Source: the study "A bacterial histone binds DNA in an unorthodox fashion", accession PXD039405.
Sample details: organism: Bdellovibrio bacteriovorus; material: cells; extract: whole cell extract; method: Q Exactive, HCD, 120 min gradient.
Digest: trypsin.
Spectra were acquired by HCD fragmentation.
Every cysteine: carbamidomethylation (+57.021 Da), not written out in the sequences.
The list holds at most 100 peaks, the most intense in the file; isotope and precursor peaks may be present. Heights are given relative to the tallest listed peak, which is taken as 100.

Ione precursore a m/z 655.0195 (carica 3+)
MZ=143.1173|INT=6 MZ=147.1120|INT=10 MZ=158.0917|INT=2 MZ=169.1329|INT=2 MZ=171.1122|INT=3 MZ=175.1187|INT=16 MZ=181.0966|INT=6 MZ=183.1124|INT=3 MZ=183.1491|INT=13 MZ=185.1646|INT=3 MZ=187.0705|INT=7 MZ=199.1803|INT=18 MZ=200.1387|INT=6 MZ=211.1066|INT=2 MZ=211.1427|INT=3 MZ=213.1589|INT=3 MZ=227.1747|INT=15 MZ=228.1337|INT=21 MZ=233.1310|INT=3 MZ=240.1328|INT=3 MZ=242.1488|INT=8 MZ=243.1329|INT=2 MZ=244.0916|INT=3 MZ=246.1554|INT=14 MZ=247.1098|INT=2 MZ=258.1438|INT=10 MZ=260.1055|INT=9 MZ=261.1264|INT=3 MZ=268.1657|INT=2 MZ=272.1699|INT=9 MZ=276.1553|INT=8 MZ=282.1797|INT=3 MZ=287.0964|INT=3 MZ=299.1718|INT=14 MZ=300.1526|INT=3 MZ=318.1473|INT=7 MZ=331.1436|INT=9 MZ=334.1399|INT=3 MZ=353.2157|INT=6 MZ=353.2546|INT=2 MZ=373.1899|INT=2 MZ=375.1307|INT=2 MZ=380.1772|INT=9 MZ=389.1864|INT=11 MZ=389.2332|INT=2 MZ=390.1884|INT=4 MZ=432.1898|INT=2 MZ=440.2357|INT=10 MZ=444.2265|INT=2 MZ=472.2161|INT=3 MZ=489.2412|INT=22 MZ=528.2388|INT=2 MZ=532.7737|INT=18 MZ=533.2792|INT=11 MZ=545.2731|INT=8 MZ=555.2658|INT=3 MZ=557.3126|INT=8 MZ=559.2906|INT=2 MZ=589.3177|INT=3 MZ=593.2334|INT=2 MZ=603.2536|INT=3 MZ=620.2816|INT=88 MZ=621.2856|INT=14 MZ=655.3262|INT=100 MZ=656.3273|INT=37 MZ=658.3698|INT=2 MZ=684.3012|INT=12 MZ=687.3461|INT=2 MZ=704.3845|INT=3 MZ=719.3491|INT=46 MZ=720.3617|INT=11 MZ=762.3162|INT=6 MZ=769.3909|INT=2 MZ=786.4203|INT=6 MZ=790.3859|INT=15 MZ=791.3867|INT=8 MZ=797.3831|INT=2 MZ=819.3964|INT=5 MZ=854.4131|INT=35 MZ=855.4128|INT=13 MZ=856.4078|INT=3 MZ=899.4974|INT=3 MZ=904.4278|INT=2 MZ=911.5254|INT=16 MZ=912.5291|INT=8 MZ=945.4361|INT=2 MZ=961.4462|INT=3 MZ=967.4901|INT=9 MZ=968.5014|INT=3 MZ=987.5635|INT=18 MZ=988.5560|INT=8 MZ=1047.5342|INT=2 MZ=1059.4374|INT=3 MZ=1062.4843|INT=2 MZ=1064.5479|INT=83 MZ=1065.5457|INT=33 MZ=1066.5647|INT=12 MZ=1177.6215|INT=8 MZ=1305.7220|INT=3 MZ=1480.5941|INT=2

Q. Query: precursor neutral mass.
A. That works out to 1962.037 Da: (m/z − 1.00728) × 3.

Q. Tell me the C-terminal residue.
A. Arginine, i.e. R.

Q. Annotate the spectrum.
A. 175.1187 -> y1 +R, 440.2357 -> y3 +QH, 555.2658 -> y4 +D, 684.3012 -> y5 +E, 797.3831 -> y6 +L, 854.4131 -> y7 +G, 967.4901 -> y8 +I, 1064.5479 -> y9 +P, 532.7737 -> y9(2+), 1177.6215 -> y10 +I, 589.3177 -> y10(2+), 228.1337 -> b2 +LN, 299.1718 -> b3 +A, 545.2731 -> b5 +VM[+15.9949], 658.3698 -> b6 +I, 786.4203 -> b7 +Q, 899.4974 -> b8 +I, 158.0917 -> y1-NH3, 334.1399 -> y5-NH3(2+), 1047.5342 -> y9-NH3, 211.1066 -> b2-NH3, 528.2388 -> b5-NH3, 769.3909 -> b7-NH3, 200.1387 -> a2, 268.1657 -> internal-PIG, 300.1526 -> internal-GLE, 318.1473 -> internal-AVM[+15.9949], 389.1864 -> internal-M[+15.9949]IQ, 432.1898 -> internal-NAVM[+15.9949], 390.1884 -> internal-M[+15.9949]IQ+i, 533.2792 -> y9(2+)+i, 855.4128 -> y7+i, 968.5014 -> y8+i, 1065.5457 -> y9+i

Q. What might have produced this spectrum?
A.
1. LNAVM[+15.9949]IQIPIGLEDQHR	very high, 99%

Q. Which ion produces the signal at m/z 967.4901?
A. mz=967.4901; ion=y8; description=the last 8 residues (IGLEDQHR), charge 1+

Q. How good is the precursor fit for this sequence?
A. The deviation from the calculated m/z of 655.0192 is +0.5 ppm.

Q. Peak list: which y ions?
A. y1, y3, y4, y5, y6, y7, y8, y9 and y10.

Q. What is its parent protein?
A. Elongation factor G 2 (fusA2, Q6MP77, Bdellovibrio bacteriovorus), residues 160 to 176.